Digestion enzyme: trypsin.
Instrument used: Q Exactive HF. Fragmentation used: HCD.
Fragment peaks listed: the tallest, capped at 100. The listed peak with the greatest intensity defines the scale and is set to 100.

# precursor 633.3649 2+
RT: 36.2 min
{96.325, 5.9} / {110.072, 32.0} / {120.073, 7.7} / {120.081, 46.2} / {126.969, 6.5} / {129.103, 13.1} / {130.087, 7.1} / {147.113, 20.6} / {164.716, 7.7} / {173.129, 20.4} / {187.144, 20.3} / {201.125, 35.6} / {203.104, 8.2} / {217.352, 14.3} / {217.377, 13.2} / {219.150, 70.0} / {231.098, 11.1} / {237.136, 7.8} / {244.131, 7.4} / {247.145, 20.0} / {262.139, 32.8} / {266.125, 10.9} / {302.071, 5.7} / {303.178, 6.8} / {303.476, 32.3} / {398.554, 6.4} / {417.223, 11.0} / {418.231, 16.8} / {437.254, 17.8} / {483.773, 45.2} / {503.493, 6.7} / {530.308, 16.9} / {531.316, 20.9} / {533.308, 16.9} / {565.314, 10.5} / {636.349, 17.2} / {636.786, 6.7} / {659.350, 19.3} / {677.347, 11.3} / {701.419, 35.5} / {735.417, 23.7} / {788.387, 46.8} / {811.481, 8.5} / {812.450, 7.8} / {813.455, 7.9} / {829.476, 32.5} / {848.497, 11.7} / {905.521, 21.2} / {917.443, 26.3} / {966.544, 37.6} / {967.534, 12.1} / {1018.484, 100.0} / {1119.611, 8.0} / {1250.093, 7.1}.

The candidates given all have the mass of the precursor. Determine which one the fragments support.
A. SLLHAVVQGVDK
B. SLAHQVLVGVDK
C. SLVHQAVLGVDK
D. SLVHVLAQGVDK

Answer C: SLVHQAVLGVDK. Counting the matched b and y ions gives 8 for A, 9 for B, 17 for C and 12 for D.

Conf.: 99%
Peak assignments: 110.072: imm H, 129.103: y1-H2O, 130.087: y1-NH3, 147.113: y1, 173.129: a2, 201.125: b2, 237.136: VH internal, 244.131: y2-H2O, 262.139: y2, 266.125: HQ internal, 418.231: y4, 437.254: b4, 483.773: y9²⁺, 531.316: y5, 533.308: y10²⁺, 565.314: b5, 636.349: b6, 701.419: y7, 735.417: b7, 811.481: y8-H2O, 812.450: y8-NH3, 813.455: y8-NH3 13C, 829.476: y8, 848.497: b8, 905.521: b9, 966.544: y9, 1119.611: b11
Further peaks fit a co-eluting peptide: FVTEEELNQR, 2+, precursor 632.81. Ions: 247.145: b2, 303.178: y2, 417.223: y3, 530.308: y4, 659.350: y5, 788.387: y6, 1018.484: y8